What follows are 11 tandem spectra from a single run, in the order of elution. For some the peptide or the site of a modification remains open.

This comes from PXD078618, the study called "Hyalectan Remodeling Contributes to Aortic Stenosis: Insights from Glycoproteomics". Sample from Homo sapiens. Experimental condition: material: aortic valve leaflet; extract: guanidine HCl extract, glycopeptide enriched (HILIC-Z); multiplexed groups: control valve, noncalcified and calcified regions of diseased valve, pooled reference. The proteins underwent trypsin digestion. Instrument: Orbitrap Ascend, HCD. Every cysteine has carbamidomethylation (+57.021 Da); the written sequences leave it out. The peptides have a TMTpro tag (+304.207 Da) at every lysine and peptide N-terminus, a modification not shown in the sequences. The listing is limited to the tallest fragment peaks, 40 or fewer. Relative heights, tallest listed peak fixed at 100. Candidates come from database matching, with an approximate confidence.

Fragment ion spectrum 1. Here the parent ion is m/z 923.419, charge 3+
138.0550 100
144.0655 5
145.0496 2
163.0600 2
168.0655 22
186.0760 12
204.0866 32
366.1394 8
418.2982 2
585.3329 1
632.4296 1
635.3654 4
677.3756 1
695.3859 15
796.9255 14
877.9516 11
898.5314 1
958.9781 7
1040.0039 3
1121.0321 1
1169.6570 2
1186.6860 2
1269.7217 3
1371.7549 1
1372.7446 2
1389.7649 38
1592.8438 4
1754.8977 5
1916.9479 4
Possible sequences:
  ITLHEN(+1581.56)R	90%
Explained intensity: 93%
Explained peaks: HexNAc fragment at 138.06; HexNAc fragment at 144.07; HexNAc-2H2O at 168.07; HexNAc-H2O at 186.08; HexNAc at 204.09; HexHexNAc at 366.14; b1 at 418.30; b3 at 632.43; Y1^2 at 695.39; Y2^2 at 796.93; Y3^2 at 877.95; b5 at 898.53; Y4^2 at 958.98; Y5^2 at 1040.00; Y0 at 1186.69; Y1 at 1389.76; Y2 at 1592.84; Y3 at 1754.90; Y4 at 1916.95

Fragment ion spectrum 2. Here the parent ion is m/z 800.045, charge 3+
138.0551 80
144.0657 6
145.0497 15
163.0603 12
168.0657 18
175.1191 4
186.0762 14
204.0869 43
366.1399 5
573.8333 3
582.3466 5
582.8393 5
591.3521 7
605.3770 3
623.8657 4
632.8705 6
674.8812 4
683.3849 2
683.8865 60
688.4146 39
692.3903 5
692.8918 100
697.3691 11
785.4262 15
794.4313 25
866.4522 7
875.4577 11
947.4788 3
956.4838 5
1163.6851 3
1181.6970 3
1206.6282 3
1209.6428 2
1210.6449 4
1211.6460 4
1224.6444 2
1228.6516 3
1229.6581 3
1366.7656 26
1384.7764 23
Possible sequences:
  N(+1216.42)GTLVAFR	90%
Explained intensity: 65%
Explained peaks: HexNAc fragment at 138.06; HexNAc fragment at 144.07; HexNAc-2H2O at 168.07; y1 at 175.12; HexNAc-H2O at 186.08; HexNAc at 204.09; HexHexNAc at 366.14; Y0^2 at 591.35; y5 at 605.38; y6-H2O at 688.41; Y1^2 at 692.89; Y2^2 at 794.43; Y3^2 at 875.46; Y4^2 at 956.48; Y0 at 1181.70; Y1 at 1384.78

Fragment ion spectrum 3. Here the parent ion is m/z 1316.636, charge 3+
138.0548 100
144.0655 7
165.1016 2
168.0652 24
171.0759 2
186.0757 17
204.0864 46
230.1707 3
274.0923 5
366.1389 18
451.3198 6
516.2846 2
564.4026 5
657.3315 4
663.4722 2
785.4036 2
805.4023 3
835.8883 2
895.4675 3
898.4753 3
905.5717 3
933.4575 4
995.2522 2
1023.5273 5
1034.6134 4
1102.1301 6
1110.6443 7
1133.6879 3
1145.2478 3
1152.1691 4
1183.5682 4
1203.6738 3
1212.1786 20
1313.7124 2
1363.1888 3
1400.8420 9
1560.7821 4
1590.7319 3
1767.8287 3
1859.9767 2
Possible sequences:
  ANTTQPGIVEGGQVLK carrying about 1728 Da of N-glycan of unsettled composition	90%
Explained peaks: HexNAc fragment at 138.05; HexNAc fragment at 144.07; HexNAc-2H2O at 168.07; HexNAc-H2O at 186.08; HexNAc at 204.09; HexHexNAc at 366.14; y1 at 451.32; y2 at 564.40; y3 at 663.47; y6 at 905.57; y7 at 1034.61; Y0^2 at 1110.64; y8 at 1133.69; Y1^2 at 1212.18; Y2^2 at 1313.71; y11 at 1400.84

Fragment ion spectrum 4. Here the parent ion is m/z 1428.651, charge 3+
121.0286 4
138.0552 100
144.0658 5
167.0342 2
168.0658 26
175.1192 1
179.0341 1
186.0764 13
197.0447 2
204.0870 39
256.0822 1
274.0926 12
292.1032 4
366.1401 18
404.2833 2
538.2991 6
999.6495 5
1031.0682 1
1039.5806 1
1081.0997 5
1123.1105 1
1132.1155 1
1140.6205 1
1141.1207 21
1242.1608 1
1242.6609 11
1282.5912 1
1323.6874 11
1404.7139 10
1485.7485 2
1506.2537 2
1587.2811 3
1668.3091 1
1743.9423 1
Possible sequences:
  VYKPSAGN(+2204.77)NSLYR isolated at M+2	90%
Explained intensity: 83%
Explained peaks: HexNAc fragment at 138.06; HexNAc fragment at 144.07; HexNAc-2H2O at 168.07; y1 at 175.12; HexNAc-H2O at 186.08; HexNAc at 204.09; NeuAc-H2O at 274.09; NeuAc at 292.10; HexHexNAc at 366.14; b1 at 404.28; y4 at 538.30; b3 at 999.65; Y1^2 at 1140.62; Y1^2 iso1 at 1141.12; Y2^2 at 1242.16; Y2^2 iso1 at 1242.66

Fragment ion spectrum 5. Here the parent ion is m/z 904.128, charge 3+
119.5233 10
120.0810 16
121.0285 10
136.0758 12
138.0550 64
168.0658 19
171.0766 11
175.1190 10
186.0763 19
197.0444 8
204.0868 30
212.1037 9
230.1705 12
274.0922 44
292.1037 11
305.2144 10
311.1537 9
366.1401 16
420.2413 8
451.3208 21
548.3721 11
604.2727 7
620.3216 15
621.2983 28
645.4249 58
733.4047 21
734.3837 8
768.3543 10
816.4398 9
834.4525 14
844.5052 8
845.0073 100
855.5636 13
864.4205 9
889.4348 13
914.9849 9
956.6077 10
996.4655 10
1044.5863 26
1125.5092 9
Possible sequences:
  DEAIT(+1021.36)PLPPK	90%
Explained intensity: 70%
Explained peaks: HexNAc fragment at 138.06; HexNAc-2H2O at 168.07; HexNAc-H2O at 186.08; HexNAc at 204.09; NeuAc-H2O at 274.09; NeuAc at 292.10; tag ion at 305.21; HexHexNAc at 366.14; b1 at 420.24; y1 at 451.32; y2 at 548.37; b3 at 620.32; y3 at 645.42; b4 at 733.40; b5-H2O at 816.44; b5 at 834.45; Y0^2 at 845.01; y5 at 855.56; y6 at 956.61; b7 at 1044.59

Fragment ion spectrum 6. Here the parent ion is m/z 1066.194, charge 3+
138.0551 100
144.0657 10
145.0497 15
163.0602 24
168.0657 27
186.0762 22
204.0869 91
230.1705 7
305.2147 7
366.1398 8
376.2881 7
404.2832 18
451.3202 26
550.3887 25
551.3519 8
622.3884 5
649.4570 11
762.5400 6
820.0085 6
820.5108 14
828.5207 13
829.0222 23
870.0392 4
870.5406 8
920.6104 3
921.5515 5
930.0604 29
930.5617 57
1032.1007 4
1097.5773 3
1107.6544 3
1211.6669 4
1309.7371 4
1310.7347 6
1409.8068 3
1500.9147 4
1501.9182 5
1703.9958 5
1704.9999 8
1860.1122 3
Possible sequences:
  VFAN(+1540.53)GTLVVK	90%
Explained intensity: 79%
Explained peaks: HexNAc fragment at 138.06; HexNAc fragment at 144.07; HexNAc-2H2O at 168.07; HexNAc-H2O at 186.08; HexNAc at 204.09; tag ion at 305.21; HexHexNAc at 366.14; a1 at 376.29; b1 at 404.28; y1 at 451.32; y2 at 550.39; b2 at 551.35; b3 at 622.39; y3 at 649.46; y4 at 762.54; Y0^2 at 828.52; Y0^2 iso1 at 829.02; y6 at 920.61; Y1^2 at 930.06; Y1^2 iso1 at 930.56

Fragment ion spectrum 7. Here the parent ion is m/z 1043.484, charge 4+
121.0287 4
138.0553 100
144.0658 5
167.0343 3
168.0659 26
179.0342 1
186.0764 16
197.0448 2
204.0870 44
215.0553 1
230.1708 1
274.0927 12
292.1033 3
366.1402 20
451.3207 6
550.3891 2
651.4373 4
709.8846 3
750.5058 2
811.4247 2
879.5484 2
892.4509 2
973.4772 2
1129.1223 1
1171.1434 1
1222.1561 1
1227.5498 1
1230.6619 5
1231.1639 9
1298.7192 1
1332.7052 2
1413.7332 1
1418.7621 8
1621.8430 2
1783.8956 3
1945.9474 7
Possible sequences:
  N(+1913.68)TTCQDLQIEVTVK	90%
Explained intensity: 84%
Explained peaks: HexNAc fragment at 138.06; HexNAc fragment at 144.07; HexNAc-2H2O at 168.07; HexNAc-H2O at 186.08; HexNAc at 204.09; NeuAc-H2O at 274.09; NeuAc at 292.10; HexHexNAc at 366.14; y1 at 451.32; y2 at 550.39; y3 at 651.44; y4 at 750.51; y5 at 879.55; Y0^2 at 1129.12; Y1^2 at 1230.66; Y1^2 iso1 at 1231.16

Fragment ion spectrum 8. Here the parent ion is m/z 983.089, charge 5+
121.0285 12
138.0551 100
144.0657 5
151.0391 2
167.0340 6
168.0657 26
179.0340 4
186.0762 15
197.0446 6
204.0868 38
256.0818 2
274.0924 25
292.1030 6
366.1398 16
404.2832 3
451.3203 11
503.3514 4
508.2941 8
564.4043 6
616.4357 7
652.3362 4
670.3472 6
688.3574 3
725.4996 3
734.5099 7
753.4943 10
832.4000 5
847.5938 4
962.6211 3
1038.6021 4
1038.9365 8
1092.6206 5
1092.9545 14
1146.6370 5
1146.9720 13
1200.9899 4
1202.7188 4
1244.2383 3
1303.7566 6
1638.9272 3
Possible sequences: no confident match

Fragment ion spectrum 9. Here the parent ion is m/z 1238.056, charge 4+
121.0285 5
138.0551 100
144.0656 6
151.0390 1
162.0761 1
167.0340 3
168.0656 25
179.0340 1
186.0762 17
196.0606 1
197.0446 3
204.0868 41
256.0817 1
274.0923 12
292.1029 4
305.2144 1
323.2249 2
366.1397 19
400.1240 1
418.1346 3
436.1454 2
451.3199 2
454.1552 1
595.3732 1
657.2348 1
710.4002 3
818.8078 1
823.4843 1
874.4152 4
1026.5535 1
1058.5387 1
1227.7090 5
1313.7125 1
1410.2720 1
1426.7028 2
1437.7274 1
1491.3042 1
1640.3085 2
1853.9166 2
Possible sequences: no reliable match

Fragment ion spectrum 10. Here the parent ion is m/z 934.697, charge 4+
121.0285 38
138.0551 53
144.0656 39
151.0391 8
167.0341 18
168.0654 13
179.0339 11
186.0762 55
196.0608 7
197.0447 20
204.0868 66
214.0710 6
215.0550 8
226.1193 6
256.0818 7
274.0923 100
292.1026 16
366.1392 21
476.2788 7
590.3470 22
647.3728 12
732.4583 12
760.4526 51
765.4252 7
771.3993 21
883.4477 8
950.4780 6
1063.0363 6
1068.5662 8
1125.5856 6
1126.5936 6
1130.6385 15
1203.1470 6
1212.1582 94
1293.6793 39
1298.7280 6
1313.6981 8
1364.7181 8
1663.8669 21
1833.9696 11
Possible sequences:
  GLDGLPTTAPAGPSLPIQEER plus O-linked sugar of composition HexNAc2Hex2NeuAc2 (+1312.455 Da), site not determined	90%
Explained peaks: HexNAc fragment at 138.06; HexNAc fragment at 144.07; HexNAc-2H2O at 168.07; HexNAc-H2O at 186.08; HexNAc at 204.09; int PAG at 226.12; NeuAc-H2O at 274.09; NeuAc at 292.10; HexHexNAc at 366.14; b3 at 590.35; b4 at 647.37; a5 at 732.46; b5 at 760.45; y6 at 771.40; y9 at 1068.57; y10 at 1125.59; y10 iso1 at 1126.59; b9 at 1130.64; Y0^2 at 1212.16; y12 at 1293.68; b11 at 1298.73; Y1^2 at 1313.70; y13 at 1364.72; y16 at 1663.87; y18 at 1833.97

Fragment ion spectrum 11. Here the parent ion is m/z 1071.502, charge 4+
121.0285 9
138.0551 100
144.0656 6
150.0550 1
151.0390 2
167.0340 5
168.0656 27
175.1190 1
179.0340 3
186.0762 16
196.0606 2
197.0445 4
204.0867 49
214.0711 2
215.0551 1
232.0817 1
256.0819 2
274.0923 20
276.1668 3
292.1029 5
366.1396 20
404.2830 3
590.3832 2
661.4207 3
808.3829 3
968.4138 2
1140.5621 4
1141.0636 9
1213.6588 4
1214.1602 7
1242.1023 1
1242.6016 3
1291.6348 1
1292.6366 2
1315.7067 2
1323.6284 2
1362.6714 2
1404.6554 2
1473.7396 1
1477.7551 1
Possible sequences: no peptide assigned